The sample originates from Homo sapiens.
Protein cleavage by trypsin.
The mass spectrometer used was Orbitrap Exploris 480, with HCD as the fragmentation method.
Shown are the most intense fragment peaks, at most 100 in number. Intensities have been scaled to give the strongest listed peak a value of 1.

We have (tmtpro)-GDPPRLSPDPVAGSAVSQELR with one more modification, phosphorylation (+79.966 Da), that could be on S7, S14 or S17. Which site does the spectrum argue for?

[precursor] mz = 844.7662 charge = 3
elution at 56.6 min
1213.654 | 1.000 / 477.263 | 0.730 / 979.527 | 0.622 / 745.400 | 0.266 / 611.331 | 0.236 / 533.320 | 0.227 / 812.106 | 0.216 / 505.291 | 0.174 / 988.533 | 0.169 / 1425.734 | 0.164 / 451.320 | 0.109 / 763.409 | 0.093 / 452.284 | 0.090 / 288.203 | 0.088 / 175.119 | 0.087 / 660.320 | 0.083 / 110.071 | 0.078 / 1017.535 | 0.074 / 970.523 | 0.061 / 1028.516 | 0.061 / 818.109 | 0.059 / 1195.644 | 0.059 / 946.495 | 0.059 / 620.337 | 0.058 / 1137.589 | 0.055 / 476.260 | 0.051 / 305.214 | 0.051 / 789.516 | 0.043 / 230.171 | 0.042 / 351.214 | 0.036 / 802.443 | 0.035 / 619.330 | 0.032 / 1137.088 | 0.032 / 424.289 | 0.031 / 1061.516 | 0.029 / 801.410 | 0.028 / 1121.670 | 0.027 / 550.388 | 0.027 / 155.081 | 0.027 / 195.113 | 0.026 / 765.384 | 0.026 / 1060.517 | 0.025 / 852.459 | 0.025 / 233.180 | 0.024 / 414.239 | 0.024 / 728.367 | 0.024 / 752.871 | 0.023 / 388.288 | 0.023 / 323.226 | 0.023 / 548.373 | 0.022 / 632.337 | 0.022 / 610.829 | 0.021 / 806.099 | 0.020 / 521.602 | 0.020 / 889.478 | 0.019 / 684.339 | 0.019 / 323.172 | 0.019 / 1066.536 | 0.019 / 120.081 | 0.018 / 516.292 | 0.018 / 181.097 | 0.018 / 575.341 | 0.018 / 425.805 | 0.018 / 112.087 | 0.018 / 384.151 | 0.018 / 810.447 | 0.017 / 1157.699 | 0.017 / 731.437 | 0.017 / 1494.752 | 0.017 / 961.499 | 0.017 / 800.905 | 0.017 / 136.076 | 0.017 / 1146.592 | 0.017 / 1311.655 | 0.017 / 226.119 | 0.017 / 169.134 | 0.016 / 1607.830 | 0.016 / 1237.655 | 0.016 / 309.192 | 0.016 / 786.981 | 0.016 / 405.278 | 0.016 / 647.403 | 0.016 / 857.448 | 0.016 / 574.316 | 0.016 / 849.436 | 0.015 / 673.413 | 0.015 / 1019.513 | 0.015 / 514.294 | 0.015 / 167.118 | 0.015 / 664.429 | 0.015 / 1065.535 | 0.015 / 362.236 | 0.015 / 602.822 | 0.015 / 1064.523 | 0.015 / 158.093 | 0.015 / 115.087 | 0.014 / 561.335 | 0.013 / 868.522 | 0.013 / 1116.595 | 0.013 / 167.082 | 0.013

S7 fits b9 2+ at 660.320, y12 at 1213.654 and y14 at 1425.734; the alternative, S14, fails to. The assignment to S7 agrees with b9 2+ at 660.320, y12 at 1213.654 and y14 at 1425.734, while the assignment to S17 does not. Assigned site S7: (tmtpro)-GDPPRLS(ph)PDPVAGSAVSQELR.

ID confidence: 99%
Peak annotations:
1213.65 → y12
477.26 → b2
979.53 → y19-H3PO4 2+
611.33 → b9-H3PO4 2+
812.11 → p-H3PO4 3+
505.29 → b7-H3PO4 2+
1425.73 → y14
288.20 → y2
175.12 → y1
660.32 → b9 2+
1017.54 → y10
1028.52 → y19 2+
1195.64 → y12-H2O
946.50 → y9
305.21 → cleaved tag
351.21 → int PPR
802.44 → y7
195.11 → int PP
852.46 → b15-H3PO4 2+
414.24 → b5 2+
632.34 → y5
889.48 → y8
112.09 → imm. R-NH3
810.45 → b5-NH3
1494.75 → y15-H3PO4
1311.66 → y13-NH3
1607.83 → y16-H3PO4
574.32 → b3
1019.51 → y19-H2O 2+
167.12 → int PP-CO
362.24 → b1
158.09 → y1-NH3
1116.60 → y11